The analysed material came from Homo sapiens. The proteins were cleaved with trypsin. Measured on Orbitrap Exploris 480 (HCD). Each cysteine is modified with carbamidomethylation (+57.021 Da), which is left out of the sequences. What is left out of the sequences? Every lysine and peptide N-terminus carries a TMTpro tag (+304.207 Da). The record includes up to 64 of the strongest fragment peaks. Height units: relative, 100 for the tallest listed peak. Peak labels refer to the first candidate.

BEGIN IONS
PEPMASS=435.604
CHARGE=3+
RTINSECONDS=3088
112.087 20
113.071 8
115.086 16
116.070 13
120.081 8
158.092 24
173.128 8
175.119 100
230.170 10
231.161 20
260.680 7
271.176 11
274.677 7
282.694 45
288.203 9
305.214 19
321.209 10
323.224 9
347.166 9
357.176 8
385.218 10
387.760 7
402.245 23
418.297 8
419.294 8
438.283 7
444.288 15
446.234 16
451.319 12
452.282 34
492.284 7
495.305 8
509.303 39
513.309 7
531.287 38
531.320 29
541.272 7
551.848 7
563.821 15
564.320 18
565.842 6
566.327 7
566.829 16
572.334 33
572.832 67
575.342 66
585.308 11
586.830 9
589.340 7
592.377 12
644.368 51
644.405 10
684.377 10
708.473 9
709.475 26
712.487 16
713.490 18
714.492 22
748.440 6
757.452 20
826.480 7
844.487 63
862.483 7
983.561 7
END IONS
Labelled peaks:
175.12  y1 +R
288.20  y2 +L
402.25  y3 +N
531.29  y4 +E
644.37  y5 +L
757.45  y6 +I
844.49  y7 +S
231.16  b1++ +R
274.68  b2++ +S
387.76  b4++ +IL
452.28  b5++ +E
509.30  b6++ +N
565.84  b7++ +L
158.09  y1-NH3
271.18  y2-NH3
385.22  y3-NH3
826.48  y7-H2O
531.32  b2-NH3
644.41  b3-NH3
357.18  int LEN
112.09  imm. R-NH3
305.21  cleaved tag
Best candidate: RSILENLR [0.99]
Mods: only the fixed ones
Intensity explained: 47%
Bonds covered: 7 of 7
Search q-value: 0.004
Protein: Fibrinogen beta chain (FGB, P02675)
Position in protein: 199-206
Taxon: Homo sapiens
Peptide ends: one end was not made by the enzyme
Residues the ladder does not order: none